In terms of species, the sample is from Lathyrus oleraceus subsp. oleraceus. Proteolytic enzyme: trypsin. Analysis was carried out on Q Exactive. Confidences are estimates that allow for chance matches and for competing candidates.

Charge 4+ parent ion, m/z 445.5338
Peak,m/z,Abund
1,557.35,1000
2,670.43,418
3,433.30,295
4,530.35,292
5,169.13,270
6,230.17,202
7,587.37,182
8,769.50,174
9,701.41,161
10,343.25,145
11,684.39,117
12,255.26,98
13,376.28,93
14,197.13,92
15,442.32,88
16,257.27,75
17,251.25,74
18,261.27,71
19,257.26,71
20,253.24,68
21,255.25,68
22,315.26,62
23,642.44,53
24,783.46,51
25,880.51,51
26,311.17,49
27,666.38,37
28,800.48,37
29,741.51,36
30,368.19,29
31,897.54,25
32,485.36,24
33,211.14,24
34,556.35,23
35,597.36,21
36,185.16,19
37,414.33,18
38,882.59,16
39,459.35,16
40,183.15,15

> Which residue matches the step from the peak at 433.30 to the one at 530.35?
Subtraction gives 97.05, which matches the residue mass of proline (P) (97.05).

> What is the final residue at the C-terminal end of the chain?
Residue: lysine (K).

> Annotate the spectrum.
[(376.28, "y1 +K[TMT6plex]"), (433.30, "y2 +G"), (530.35, "y3 +P"), (587.37, "y4 +G"), (701.41, "y5 +N"), (800.48, "y6 +V"), (897.54, "y7 +P"), (343.25, "b1 +[TMT6plex]-L"), (442.32, "b2 +V"), (557.35, "b3 +D"), (670.43, "b4 +L"), (769.50, "b5 +V"), (882.59, "b6 +I"), (684.39, "y5-17"), (783.46, "y6-17"), (880.51, "y7-17"), (315.26, "a1"), (414.33, "a2"), (642.44, "a4"), (741.51, "a5"), (169.13, "int PV-28"), (183.15, "int IP-28"), (197.13, "int PV"), (211.14, "int IP"), (311.17, "int PVN"), (368.19, "int PVNG"), (230.17, "cleaved tag")]

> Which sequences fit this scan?
[TMT6plex]-LVDLVIPVNGPGK[TMT6plex] (firm)

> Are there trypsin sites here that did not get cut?
No missed sites.

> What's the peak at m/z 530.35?
You are looking at y3 at m/z 530.35, which corresponds to the last 3 residues (PGK), charge 1+.

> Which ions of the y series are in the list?
y1, y2, y3, y4, y5, y6 and y7.